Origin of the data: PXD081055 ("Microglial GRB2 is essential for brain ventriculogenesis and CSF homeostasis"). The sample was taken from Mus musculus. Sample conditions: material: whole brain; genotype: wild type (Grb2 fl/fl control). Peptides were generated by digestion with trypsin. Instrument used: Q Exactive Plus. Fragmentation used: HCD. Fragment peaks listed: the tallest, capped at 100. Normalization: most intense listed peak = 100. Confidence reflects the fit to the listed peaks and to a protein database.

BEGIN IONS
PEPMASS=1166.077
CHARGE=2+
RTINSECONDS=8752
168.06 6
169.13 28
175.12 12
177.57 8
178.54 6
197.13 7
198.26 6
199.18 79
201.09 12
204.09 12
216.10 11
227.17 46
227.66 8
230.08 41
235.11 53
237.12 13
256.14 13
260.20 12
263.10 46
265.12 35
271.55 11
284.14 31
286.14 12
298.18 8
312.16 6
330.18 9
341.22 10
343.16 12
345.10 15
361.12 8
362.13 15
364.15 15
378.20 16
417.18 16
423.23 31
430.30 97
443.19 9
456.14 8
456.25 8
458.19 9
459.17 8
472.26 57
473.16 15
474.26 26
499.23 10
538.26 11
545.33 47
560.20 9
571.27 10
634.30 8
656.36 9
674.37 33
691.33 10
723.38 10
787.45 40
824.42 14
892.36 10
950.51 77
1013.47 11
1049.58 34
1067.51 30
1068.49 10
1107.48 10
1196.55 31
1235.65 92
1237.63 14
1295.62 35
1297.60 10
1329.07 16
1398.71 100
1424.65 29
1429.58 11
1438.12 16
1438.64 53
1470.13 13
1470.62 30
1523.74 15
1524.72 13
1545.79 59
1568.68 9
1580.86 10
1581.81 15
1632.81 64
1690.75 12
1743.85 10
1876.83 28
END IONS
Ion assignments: a2+ 199.18, internal-QS 216.10, b2+ 227.17, internal-ND 230.08, internal-SF 235.11, y2+ 260.20, internal-ADV 286.14, b3+ 341.22, internal-IND 343.16, internal-NDD 345.10, y4+ 430.30, b4+ 456.25, internal-INDD 458.19, internal-NDDQ 473.16, y5+ 545.33, b5+ 571.27, y6-H2O+ 656.36, y6+ 674.37, y7+ 787.45, y8+ 950.51, y9+ 1049.58, y11+ 1235.65, y12+ 1398.71, y13+ 1545.79, y14+ 1632.81, y15-NH3+ 1743.85
What it could be:
#1 IINDDQSFYADVYLEDGLIK, 0.99
Calculated monoisotopic mass: 2330.1318 Da
Intensity explained: 50%
Taxon: Mus musculus
Precursor neutral mass: 2330.139 Da